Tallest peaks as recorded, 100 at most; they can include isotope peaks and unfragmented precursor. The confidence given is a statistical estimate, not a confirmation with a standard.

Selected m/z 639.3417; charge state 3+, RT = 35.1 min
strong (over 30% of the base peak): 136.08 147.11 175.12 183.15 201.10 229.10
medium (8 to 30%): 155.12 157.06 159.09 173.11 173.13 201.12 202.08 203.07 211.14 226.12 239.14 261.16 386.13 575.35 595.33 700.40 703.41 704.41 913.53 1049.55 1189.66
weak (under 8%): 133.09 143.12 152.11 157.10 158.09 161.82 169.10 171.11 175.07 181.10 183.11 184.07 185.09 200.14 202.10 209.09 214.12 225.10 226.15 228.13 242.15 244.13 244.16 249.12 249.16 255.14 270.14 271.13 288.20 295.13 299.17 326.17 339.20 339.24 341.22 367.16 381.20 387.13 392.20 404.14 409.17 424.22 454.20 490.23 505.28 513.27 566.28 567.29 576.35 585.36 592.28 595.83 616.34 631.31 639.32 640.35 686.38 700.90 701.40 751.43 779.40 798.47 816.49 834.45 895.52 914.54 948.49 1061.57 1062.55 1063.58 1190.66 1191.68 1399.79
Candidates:
- SDNSIPIKLNSELLMNK | almost certain
Modifications: none; Chemical formula: C82H142N22O28S; Precursor error: -2.7 ppm; Taxon: Saccharomyces cerevisiae; Residues whose order the peaks leave open: S1-D2, N3-S4, P6-I7, S11-L13
Fragment ions: y1 = 147.11 | a2 = 175.07 | b2 = 203.07 | y2-NH3 = 244.13 | y2 = 261.16 | b4-H2O = 386.13 | b4-H2O 13C = 387.13 | y3 = 392.20 | b4 = 404.14 | y4 = 505.28 | y10 2+ = 595.33 | y10 2+ 13C = 595.83 | y12 2+ = 700.40 | y12 2+ 13C = 700.90 | y12 2+ 13C2 = 701.40 | y7 = 834.45 | y8 = 948.49 | y9 = 1061.57 | y10 = 1189.66 | y10 13C = 1190.66 | y12 = 1399.79

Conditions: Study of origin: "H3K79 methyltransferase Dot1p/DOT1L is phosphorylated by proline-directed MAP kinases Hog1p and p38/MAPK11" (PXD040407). The sample was prepared from Saccharomyces cerevisiae. The protease here was trypsin. Instrument = Q Exactive HF.